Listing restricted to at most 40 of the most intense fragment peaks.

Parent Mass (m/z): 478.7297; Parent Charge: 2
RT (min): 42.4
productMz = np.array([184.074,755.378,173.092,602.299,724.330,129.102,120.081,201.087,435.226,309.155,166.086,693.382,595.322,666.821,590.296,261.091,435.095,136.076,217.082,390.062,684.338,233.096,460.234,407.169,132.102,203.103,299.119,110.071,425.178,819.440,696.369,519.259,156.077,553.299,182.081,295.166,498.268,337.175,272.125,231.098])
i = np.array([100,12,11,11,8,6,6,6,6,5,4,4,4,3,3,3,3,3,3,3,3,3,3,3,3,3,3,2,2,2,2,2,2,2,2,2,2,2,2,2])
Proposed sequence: METPSIAAH
Confidence: fairly high, 90%
Share of listed intensity explained: 7%
Cleavages seen: 4 of 8
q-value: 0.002
Organism: Homo sapiens
Neutral mass: 955.445 Da
Order not shown by the fragments: M1-E2, S5-A8
Matched peaks:
- y1+, 156.077
- y5+, 498.268
- y6+, 595.322
- y7+, 696.369
- b2+, 261.091
- a2+, 233.096
- immonium H, 110.071

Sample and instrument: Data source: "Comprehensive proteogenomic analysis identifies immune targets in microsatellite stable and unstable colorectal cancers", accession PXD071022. The biological material was derived from Homo sapiens. Conditions of this sample: material: primary tumor tissue (large intestine); clinical group: colorectal adenocarcinoma; extract: HLA class I peptides (W6/32 immunoprecipitation). Digestion: none; peptides measured without protease treatment. Instrument: Orbitrap Ascend.